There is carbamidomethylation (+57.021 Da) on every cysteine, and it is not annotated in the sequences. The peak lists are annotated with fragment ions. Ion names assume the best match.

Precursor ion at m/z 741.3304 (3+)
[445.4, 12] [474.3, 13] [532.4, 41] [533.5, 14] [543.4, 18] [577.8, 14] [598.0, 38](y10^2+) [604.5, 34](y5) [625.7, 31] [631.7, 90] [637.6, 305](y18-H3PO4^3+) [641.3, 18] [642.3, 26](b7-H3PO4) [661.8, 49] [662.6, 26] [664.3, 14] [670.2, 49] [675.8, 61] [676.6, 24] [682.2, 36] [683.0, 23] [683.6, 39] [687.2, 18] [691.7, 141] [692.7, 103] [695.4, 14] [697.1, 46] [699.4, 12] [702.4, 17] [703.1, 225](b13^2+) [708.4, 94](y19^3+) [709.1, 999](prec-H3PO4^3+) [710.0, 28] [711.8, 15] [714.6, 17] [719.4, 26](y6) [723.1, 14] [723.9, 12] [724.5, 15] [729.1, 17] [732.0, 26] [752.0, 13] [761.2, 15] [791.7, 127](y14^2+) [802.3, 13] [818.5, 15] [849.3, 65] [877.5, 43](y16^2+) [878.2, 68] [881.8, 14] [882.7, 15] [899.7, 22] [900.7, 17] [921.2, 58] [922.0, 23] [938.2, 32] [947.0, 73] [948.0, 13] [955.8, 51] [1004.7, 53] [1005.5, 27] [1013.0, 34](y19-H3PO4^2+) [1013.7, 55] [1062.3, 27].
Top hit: VDS(+79.97)SGDVCGATFKVDAETKR
Reliability: moderate
Could also be: VDSS(+79.97)GDVCGATFKVDAETKR (very low)
These differ only in where the modification sits.
Observed mass: 2220.969 Da

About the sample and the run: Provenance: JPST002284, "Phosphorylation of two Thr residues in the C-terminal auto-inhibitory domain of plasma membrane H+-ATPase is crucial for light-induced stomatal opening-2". The sample comes from Arabidopsis thaliana. The sample: material: guard cell protoplasts; extract: phosphopeptide enrichment (HAMMOC titania). Digestion of the proteins employed trypsin. Acquisition was done on LTQ Orbitrap. Fragment tolerance: 0.5 m/z.